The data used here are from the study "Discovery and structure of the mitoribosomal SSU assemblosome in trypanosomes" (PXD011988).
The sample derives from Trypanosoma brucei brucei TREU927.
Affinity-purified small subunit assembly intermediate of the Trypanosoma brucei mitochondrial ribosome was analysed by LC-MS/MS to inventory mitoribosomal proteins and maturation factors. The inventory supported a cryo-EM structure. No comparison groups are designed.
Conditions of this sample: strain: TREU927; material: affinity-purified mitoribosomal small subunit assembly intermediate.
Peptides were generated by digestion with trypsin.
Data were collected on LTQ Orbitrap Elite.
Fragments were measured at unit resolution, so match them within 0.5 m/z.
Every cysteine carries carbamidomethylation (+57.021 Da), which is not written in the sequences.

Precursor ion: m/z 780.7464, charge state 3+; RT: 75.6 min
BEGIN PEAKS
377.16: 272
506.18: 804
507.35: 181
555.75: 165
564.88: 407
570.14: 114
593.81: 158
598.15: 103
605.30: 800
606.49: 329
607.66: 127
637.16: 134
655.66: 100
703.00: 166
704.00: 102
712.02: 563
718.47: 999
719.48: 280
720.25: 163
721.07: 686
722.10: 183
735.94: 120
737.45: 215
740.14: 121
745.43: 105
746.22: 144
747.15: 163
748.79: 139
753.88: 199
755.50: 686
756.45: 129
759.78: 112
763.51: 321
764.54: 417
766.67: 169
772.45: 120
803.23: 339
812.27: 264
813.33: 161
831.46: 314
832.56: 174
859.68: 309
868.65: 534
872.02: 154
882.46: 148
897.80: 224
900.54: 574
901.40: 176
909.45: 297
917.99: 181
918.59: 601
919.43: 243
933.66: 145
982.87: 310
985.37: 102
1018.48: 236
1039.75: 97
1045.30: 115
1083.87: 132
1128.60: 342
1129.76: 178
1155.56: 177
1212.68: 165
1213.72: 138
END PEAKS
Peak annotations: y3 = 377.16, y4 = 506.18, y5 = 605.30, y6 = 718.47, y7 = 831.46, y8 = 918.59, y10 = 1128.60, y10 2+ = 564.88, y11 2+ = 593.81, y12 2+ = 637.16, y14 2+ = 721.07, y15 2+ = 764.54, b8 = 900.54, b11 = 1155.56, b12 = 1212.68, b14 2+ = 712.02, b15 2+ = 755.50, b17 2+ = 868.65, b18 2+ = 917.99, b19 2+ = 982.87, b20 2+ = 1018.48, b21 2+ = 1083.87, b8-H2O = 882.46, b14-H2O 2+ = 703.00, b17-H2O 2+ = 859.68, y4 isotope = 507.35, y5 isotope = 606.49, y6 isotope = 719.48, y7 isotope = 832.56, b8 isotope = 901.40, y8 isotope = 919.43, y10 isotope = 1129.76, b12 isotope = 1213.72
Best match: LEDRGELSPASGPLSLLVEAMR
Posterior probability: 0.99
Runners-up: none
Calculated mass: 2339.2155 Da
Mass error: +0.8 ppm
Matched intensity: 70%
Bond coverage: 13 of 21
Species: Trypanosoma brucei
Residues the ladder does not order: L1-L7, P9-A10, P13-L14